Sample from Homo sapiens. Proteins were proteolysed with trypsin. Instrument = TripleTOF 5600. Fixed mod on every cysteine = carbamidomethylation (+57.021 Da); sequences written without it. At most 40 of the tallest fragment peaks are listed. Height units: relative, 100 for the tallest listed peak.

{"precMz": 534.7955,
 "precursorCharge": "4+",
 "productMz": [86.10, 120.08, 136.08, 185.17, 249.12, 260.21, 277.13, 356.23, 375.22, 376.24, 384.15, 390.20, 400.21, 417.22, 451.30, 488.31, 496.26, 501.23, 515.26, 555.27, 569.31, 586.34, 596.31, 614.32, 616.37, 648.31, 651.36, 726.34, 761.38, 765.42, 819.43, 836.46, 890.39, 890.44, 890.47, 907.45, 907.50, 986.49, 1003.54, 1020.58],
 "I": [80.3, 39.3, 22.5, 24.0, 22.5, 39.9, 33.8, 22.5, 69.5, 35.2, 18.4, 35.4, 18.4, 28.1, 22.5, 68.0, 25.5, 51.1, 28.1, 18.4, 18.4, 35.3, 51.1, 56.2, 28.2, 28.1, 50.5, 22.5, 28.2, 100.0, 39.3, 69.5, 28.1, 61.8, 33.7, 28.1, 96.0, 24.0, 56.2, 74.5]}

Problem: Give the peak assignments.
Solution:
375.22,y3 +DIK
488.31,y4 +L
651.36,y5 +Y
765.42,y6 +N
836.46,y7 +A
907.50,y8 +A
1020.58,y9 +L
501.23,b5
614.32,b6 +L
761.38,b7 +F
890.44,b8 +E
819.43,y7-NH3
890.47,y8-NH3
1003.54,y9-NH3
596.31,b6-H2O
986.49,b9-NH3
120.08,Imm-F
136.08,Imm-Y

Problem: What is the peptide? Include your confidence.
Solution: VDQGTLFELILAANYLDIK
Estimated probability: 99%
Runners-up: -

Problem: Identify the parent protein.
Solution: S-phase kinase-associated protein 1 (SKP1, P63208), residues 95 to 113.

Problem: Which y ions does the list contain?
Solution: y3, y4, y5, y6, y7, y8 and y9.

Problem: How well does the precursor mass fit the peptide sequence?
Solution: The computed m/z is 534.7951; the error is therefore +0.7 ppm.

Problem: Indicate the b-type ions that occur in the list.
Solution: b5, b6, b7 and b8.